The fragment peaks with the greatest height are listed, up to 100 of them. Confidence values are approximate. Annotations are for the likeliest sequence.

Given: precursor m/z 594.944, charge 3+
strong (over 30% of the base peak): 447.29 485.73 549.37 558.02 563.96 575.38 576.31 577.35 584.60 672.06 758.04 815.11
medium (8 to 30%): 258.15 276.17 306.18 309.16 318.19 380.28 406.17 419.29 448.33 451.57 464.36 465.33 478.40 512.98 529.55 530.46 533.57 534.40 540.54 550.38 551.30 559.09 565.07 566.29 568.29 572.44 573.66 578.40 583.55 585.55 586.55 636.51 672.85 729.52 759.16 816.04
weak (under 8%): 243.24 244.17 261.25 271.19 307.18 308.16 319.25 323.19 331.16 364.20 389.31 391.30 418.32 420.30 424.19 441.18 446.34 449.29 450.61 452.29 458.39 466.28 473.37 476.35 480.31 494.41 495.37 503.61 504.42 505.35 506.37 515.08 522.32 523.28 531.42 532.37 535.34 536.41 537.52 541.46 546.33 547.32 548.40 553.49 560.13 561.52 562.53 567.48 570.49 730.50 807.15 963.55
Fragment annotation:
308.16: b4-H2O
309.16: b4-NH3
380.28: y7 2+
441.18: b5
473.37: y9 2+
476.35: y4
512.98: b11 2+
576.31: y17 3+
636.51: y12 2+
672.06: y13 2+
729.52: y14 2+
758.04: y15 2+
815.11: y16 2+
Sequence: GPNGDAGRP(ox)GEP(ox)GLM(ox)GPR, 50%; alternatively GPNGDAGRP(ox)GEP(ox)GLMGP(ox)R, 20%
The peaks do not settle the modification site.
Precursor neutral mass: 1781.810 Da

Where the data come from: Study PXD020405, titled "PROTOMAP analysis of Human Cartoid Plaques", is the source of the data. organism=Homo sapiens. Digestion: trypsin. Fragmentation | CID. Fragment m/z values are accurate only to about 0.5.